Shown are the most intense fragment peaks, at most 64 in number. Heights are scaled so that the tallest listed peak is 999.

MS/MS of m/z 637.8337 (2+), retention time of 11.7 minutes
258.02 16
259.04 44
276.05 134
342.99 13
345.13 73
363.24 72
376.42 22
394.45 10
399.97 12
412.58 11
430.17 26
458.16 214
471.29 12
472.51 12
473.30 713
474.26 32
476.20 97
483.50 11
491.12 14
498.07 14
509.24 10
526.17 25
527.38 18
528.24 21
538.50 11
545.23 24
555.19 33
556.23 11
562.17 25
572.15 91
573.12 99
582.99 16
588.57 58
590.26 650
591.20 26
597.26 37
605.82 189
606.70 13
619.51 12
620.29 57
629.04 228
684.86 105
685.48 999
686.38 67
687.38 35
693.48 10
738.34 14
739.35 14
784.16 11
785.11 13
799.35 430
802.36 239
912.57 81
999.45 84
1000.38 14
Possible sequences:
  M[Oxidation]QSLNPDPK[TMT6plex] | 0.99
Molecular formula: C51[13C]4H92N13[15N]O18S
Calculated monoisotopic mass: 1273.6539 Da
Cleavages seen: 7 of 8
Protein match: Mitoferrin-1 (Slc25a37, Q920G8)
Position in protein: 73-81
Taxon: Mus musculus
Precursor neutral mass: 1273.653 Da
Residues whose order the peaks leave open: M1-Q2
Annotation: 259.04 b2-NH3, 276.05 b2, 345.13 b3-H2O, 363.24 b3, 376.42 y1, 458.16 b4-H2O, 473.30 y2, 474.26 y2 isotope, 476.20 b4, 572.15 b5-H2O, 573.12 b5-NH3, 588.57 y3, 590.26 b5, 591.20 b5 isotope, 629.04 p-H2O^2, 685.48 y4, 686.38 y4 isotope, 799.35 y5, 802.36 b7, 912.57 y6, 999.45 y7, 1000.38 y7 isotope

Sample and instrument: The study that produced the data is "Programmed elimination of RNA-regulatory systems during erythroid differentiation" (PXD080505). Species listed for the study: Homo sapiens and Mus musculus. Sorted reticulocytes lysed in urea, reduced/alkylated, chloroform-methanol precipitated, Trypsin/LysC digested, TMT labeled, pooled, basic pH reversed-phase fractionated (12 fractions), nanoLC on Accucore C18, Orbitrap Lumos/Ascend with FAIMS in SPS-MS3 mode. Experimental condition: material: sorted blood reticulocytes; method: TMT multiplexed, SPS-MS3 with FAIMS; fraction: BPRP fraction 05. Peptides were generated by digestion with trypsin. Fragmentation: CID. Fragment m/z values are accurate only to about 0.5.